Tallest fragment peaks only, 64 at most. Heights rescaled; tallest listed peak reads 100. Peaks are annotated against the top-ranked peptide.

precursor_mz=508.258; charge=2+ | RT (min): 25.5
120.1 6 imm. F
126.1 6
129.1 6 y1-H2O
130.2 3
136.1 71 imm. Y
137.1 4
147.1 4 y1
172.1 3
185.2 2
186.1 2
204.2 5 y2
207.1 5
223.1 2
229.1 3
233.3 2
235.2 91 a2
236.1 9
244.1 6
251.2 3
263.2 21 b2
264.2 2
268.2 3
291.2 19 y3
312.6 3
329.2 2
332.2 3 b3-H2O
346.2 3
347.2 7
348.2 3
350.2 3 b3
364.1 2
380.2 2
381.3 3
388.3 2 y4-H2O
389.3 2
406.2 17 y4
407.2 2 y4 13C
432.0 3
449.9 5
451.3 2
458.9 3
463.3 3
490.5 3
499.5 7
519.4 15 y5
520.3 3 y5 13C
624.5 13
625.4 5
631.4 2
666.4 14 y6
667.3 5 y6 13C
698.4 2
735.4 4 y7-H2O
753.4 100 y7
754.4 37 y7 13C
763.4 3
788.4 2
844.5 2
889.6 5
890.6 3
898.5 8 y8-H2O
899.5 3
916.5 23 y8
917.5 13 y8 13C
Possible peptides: {"VYSFIDSGK": "secure, 99%"}
Modifications: none | Chemical formula: C47H70N10O15 | Monoisotopic mass: 1014.5022 Da | Bonds covered: 8 of 8 | Taxon: Ruminiclostridium cellulolyticum | Measured neutral mass: 1014.501 Da | Order not fixed by the main ion series: none

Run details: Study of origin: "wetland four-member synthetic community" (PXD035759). Recorded for this sample: organism: Ruminiclostridium cellulolyticum + Desulfovibrio vulgaris + Methanospirillum hungatei + Methanosaeta concilii; strain: H10 + Hildenborough + JF-1 + GP6; material: cells (quad-culture cell pellet); medium: modified VM medium with 10 g/L cellulose. Digest: trypsin. Mass spectrometer: LTQ Orbitrap Elite. Fragmentation method: HCD. Expect fragment mass errors of up to 0.5 m/z.